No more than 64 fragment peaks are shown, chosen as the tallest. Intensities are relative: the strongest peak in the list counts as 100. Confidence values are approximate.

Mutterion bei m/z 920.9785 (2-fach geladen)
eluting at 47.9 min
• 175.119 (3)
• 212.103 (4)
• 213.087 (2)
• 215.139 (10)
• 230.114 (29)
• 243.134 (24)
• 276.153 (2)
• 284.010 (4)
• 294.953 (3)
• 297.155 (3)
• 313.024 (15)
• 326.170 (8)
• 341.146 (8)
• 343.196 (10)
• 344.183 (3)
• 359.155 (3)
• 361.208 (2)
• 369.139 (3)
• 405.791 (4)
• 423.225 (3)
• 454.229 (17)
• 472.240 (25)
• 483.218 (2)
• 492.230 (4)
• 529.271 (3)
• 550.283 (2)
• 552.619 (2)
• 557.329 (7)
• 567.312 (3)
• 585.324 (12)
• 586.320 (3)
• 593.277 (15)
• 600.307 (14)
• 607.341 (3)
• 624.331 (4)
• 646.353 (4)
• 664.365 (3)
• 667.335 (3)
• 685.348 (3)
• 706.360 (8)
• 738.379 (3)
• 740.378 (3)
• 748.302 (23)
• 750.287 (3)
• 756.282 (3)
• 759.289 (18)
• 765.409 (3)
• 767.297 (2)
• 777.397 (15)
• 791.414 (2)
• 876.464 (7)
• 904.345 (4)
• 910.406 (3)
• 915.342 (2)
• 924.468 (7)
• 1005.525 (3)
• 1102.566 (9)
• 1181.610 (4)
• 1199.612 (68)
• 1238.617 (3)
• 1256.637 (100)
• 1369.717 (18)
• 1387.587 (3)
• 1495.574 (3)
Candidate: LETQIGPPEVALTTDEK
Estimated probability: 0.99
Competing matches: none close
PTMs: none; Calculated mass: 1839.9466 Da; Precursor error: -2.2 ppm; From protein: Interleukin-20 receptor subunit alpha (IL20RA, Q9UHF4); Protein positions: 133-149; Organism: Homo sapiens; Order not fixed by the main ion series: L1-E2, P8-E9, T14-D15, E16-K17
Identified fragments: {"276.153": "y2", "492.230": "y4", "593.277": "y5", "706.360": "y6", "777.397": "y7", "876.464": "y8", "1102.566": "y10", "1199.612": "y11", "600.307": "y11^2", "1256.637": "y12", "1369.717": "y13", "243.134": "b2", "344.183": "b3", "472.240": "b4", "585.324": "b5", "1181.610": "y11-18", "1238.617": "y12-18", "740.378": "y14-18^2", "326.170": "b3-18", "454.229": "b4-18", "567.312": "b5-18", "624.331": "b6-18", "215.139": "a2", "557.329": "a5", "212.103": "int. TQ-18", "230.114": "int. TQ", "341.146": "int. ETQ-18", "343.196": "int. TQI", "359.155": "int. ETQ", "423.225": "int. PPEV", "607.341": "int. PPEVAL"}

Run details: Origin (species): Homo sapiens. Note that fragmentation was by HCD.